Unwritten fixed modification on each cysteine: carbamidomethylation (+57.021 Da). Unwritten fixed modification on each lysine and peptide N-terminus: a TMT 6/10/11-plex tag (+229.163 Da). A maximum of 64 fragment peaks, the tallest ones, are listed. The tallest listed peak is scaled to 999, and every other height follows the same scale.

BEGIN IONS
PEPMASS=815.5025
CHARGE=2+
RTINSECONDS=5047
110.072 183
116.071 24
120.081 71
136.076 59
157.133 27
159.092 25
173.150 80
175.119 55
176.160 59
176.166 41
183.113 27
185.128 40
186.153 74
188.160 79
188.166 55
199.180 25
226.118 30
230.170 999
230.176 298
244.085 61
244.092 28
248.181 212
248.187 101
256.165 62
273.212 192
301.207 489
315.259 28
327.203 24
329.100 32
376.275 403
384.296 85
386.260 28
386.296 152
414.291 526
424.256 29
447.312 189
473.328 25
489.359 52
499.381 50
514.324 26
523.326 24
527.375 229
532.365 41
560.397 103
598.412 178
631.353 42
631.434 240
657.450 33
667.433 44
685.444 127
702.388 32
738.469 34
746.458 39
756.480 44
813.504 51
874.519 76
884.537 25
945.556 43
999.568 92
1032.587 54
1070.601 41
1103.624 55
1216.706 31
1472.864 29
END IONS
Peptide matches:
#1 ALIASAGADALAK: near certain, 99%
Chemical formula: C67[13C]8H130N16[15N]2O21; Matched intensity: 70%; Source protein: Striatin-4 (STRN4, Q9NRL3); Neutral mass: 1628.990 Da
Identified fragments:
230.170: intact tag
414.291: b2
301.207: b1
376.275: y1
631.434: y4
527.375: b3
273.212: a1
447.312: y2
598.412: b4
386.296: a2
685.444: b5
560.397: y3
999.568: b9
874.519: y7
256.165: int(ALA)
1103.624: y10
1032.587: y9
813.504: b7
499.381: a3
756.480: b6
667.433: b5-18
945.556: y8
1070.601: b10
185.128: int(IA)
746.458: y5
738.469: b6-18
657.450: a5
1216.706: y11
244.092: int(GAD)
157.133: int(IA-28)
884.537: b8

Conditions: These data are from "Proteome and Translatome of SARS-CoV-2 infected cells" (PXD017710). The material is from Homo sapiens. Conditions of this sample: run type: fraction series; material: cells; fraction: 6. Digestion of the proteins employed trypsin. Run on Q Exactive HF, fragmented with HCD.